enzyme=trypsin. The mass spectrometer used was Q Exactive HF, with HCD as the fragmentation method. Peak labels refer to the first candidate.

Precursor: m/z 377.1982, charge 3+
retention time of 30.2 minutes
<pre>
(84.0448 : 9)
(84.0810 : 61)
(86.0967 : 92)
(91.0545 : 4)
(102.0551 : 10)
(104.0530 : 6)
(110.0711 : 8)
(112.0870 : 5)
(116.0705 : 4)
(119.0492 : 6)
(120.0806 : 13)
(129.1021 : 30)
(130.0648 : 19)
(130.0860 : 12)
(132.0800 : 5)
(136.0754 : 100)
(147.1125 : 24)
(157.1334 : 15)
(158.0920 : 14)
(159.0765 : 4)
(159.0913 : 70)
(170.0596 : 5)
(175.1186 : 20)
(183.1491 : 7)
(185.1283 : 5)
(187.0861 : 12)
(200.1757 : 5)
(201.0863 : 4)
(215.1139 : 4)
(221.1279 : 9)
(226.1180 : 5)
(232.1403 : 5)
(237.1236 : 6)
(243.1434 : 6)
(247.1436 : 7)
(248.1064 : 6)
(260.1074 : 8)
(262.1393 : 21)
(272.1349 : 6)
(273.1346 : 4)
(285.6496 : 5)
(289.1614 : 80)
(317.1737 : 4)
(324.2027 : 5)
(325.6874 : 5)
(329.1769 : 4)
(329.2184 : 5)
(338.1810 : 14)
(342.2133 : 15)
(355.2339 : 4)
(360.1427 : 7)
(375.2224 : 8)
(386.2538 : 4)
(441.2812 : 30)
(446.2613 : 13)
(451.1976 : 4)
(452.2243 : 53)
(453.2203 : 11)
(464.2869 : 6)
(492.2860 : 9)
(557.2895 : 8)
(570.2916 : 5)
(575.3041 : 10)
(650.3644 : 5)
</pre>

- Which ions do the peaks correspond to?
  175.12 y1 +R, 232.14 y2 +G, 289.16 y3 +G, 452.22 y4 +Y, 329.22 b3 +KVT, 492.29 b4 +Y, 158.09 y1-NH3, 215.11 y2-NH3, 272.13 y3-NH3, 200.18 a2, 464.29 a4, 451.20 internal-TYW, 84.08 Imm-K-NH3, 112.09 Imm-R-NH3, 136.08 Imm-Y, 159.09 Imm-W

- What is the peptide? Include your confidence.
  {"KVTYWYGGR": "99%"}

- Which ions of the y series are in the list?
  y1, y2, y3 and y4.

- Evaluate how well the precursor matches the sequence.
  Theoretical m/z = 377.1978, thus error = +1.0 ppm.